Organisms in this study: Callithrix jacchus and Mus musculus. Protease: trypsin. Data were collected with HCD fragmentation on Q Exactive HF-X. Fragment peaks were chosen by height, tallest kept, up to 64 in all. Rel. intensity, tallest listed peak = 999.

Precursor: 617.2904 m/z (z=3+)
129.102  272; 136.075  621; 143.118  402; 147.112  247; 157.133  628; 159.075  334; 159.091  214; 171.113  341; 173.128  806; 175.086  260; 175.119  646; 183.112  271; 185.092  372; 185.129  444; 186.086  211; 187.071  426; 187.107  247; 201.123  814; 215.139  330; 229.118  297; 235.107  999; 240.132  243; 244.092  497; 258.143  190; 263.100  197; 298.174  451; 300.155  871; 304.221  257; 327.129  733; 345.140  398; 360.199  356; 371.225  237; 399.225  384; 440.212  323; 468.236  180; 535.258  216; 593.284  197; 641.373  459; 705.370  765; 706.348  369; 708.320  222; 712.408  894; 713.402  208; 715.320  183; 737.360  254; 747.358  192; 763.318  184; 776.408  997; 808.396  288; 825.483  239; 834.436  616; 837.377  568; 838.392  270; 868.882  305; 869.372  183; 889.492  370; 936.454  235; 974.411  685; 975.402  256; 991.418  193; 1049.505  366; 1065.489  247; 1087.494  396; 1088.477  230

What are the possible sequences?
LSGYDQVLHEDETTSR
Estimated probability: 99%

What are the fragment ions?
immonium Y = 136.075; a2 = 173.128; y1 = 175.119; b2-H2O = 183.112; b2 = 201.123; b3-H2O = 240.132; b3 = 258.143; y9-H2O²⁺ = 535.258; y5 = 593.284; y6 = 708.320; y12²⁺ = 715.320; y15²⁺ = 868.882; y8 = 974.411; y9 = 1087.494

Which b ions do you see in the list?
b2 and b3.

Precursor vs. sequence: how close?
We calculate m/z 617.2903, so the error is +0.2 ppm.

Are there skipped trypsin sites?
None.

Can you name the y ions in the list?
y1, y5, y6, y8, y9, y12 and y15.